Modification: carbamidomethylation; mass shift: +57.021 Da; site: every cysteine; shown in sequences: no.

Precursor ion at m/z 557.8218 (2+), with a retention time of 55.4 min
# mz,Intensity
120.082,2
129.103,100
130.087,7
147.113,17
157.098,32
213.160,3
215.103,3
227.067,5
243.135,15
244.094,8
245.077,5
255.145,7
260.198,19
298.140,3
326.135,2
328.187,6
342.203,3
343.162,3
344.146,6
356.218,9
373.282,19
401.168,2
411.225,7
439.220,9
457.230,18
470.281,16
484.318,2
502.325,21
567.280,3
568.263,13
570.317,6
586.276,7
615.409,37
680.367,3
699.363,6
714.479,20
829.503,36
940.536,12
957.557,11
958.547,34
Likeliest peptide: GVQ(deam)DVLEILK
Match confidence: 99%
Modified residues: deamidation on Q3
Elemental formula: C50H87N11O17
Precursor mass error: +0.8 ppm
Matched intensity: 79%
Cleavages seen: 8 of 9
Taxon: Homo sapiens
Precursor neutral mass: 1113.629 Da
Residues whose order the peaks leave open: G1-V2
Fragment matches: y1 = 147.113, y2 = 260.198, y3 = 373.282, y4 = 502.325, y5 = 615.409, y6 = 714.479, y7 = 829.503, y8 = 958.547, b2 = 157.098, b4 = 401.168, y1-NH3 = 130.087, y4-H2O = 484.318, y8-H2O = 940.536, a2 = 129.103, int VL = 213.160, int DV = 215.103, int LE = 243.135, int Q(deam)D = 245.077, int DVL = 328.187, int VLE = 342.203, int VQ(deam)D = 344.146, int LEI = 356.218, int Q(deam)DVL = 457.230

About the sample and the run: Sample origin: Homo sapiens. The proteins had been digested by trypsin. Fragment ions were generated by HCD.